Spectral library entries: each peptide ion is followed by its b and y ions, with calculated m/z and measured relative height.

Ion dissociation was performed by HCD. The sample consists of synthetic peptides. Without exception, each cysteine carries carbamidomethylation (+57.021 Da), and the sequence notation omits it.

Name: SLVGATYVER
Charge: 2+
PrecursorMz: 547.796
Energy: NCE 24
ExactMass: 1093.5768
peaks:
  175.119: 30  # y(1)
  201.123: 999  # b(2)
  300.192: 250  # b(3)
  304.162: 30  # y(2)
  357.213: 50  # b(4)
  369.693: 20  # y(6)^2+
  403.230: 60  # y(3)
  428.250: 50  # b(5)
  447.738: 519  # y(8)^2+
  504.280: 20  # y(9)^2+
  529.298: 10  # b(6)
  566.293: 130  # y(4)
  667.341: 250  # y(5)
  738.378: 160  # y(6)
  795.400: 999  # y(7)
  894.468: 539  # y(8)

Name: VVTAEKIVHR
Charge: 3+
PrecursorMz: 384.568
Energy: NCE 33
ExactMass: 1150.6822
peaks:
  175.119: 879  # y(1)
  199.144: 160  # b(2)
  312.178: 330  # y(2)
  326.716: 170  # y(5)^2+
  371.229: 30  # b(4)
  391.238: 100  # y(6)^2+
  411.246: 849  # y(3)
  426.756: 240  # y(7)^2+
  477.280: 410  # y(8)^2+
  524.330: 999  # y(4)
  526.814: 60  # y(9)^2+
  652.425: 639  # y(5)
  781.468: 559  # y(6)
  852.505: 300  # y(7)
  953.553: 70  # y(8)

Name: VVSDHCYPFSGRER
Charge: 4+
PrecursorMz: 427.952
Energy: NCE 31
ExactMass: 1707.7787
peaks:
  175.119: 120  # y(1)
  199.144: 100  # b(2)
  302.662: 30  # y(5)^2+
  376.196: 30  # y(6)^2+
  424.722: 410  # y(7)^2+
  436.868: 829  # y(10)^3+
  469.215: 60  # b(12)^3+
  475.211: 220  # y(11)^3+
  504.221: 969  # y(12)^3+
  506.254: 410  # y(8)^2+
  537.244: 350  # y(13)^3+
  538.262: 30  # b(5)
  586.269: 999  # y(9)^2+
  604.316: 30  # y(5)
  654.799: 370  # y(10)^2+
  703.320: 10  # b(12)^2+
  712.312: 110  # y(11)^2+
  751.385: 10  # y(6)
  755.828: 160  # y(12)^2+
  848.437: 80  # y(7)
  1011.501: 30  # y(8)